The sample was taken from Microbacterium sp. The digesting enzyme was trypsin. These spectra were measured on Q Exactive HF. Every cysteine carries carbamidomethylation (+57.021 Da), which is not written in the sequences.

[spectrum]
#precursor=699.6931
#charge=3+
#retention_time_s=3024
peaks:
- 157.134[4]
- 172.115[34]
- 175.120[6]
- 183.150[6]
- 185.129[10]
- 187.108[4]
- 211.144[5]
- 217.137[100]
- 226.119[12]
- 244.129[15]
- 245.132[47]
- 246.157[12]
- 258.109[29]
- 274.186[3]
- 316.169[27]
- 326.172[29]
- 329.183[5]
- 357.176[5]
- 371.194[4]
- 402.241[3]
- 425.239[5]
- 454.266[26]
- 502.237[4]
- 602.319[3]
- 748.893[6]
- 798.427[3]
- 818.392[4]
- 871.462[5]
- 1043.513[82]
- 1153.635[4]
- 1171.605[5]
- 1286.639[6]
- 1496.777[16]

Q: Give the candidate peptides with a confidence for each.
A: MLAADVPLDKPQSEAELNR (almost certain, 99%)

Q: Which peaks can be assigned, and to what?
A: internal LA-CO (157.13), y1+ (175.12), internal PL-CO (183.15), internal LA (185.13), internal PL (211.14), a2+ (217.14), internal PQ (226.12), internal DK (244.13), b2+ (245.13), internal AAD (258.11), b3+ (316.17), internal PLD (326.17), internal ELN (357.18), internal LAAD (371.19), y3+ (402.24), internal DVPL (425.24), internal PLDK (454.27), b5+ (502.24), y5+ (602.32), y13++ (748.89), y14++ (798.43), y7+ (818.39), y9+ (1043.51), y10+ (1171.61), y11+ (1286.64), y13+ (1496.78)

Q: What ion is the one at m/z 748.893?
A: The identity of the m/z 748.893 peak is y13++: the last 13 residues (PLDKPQSEAELNR), charge 2+.

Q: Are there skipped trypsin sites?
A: Zero.

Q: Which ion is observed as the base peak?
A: m/z 217.137 is a2+: the first 2 residues (ML), charge 1+, minus CO.

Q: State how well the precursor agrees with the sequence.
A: Since the calculated m/z is 699.6930, the error works out to +0.1 ppm.